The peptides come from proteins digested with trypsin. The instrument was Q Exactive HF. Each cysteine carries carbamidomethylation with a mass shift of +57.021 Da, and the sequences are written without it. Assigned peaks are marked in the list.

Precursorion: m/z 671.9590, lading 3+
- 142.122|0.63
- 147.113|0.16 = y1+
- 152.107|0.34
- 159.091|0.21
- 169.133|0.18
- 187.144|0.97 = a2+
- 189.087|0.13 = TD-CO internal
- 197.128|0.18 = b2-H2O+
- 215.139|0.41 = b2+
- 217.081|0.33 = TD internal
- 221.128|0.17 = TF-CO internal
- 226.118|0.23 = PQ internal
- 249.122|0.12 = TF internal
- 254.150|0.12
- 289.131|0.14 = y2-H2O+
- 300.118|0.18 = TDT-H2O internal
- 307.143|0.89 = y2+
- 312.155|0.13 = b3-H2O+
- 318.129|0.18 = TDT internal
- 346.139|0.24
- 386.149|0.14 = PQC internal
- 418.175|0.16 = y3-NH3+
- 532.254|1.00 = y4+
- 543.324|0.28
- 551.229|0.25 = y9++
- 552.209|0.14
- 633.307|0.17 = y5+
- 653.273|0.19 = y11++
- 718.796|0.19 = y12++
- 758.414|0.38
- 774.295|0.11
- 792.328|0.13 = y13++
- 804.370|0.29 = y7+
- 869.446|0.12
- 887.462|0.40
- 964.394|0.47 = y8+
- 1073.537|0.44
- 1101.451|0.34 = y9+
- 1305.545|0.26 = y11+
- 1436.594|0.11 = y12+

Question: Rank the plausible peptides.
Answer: LTDTFMGFHCGNTPQCK (prob. 0.99)
Another precursor seems to contribute: ASIWETNPGTIR/2 at m/z 672.85, with y5+ = 543.324 | y7+ = 758.414 | y8+ = 887.462 | y9+ = 1073.537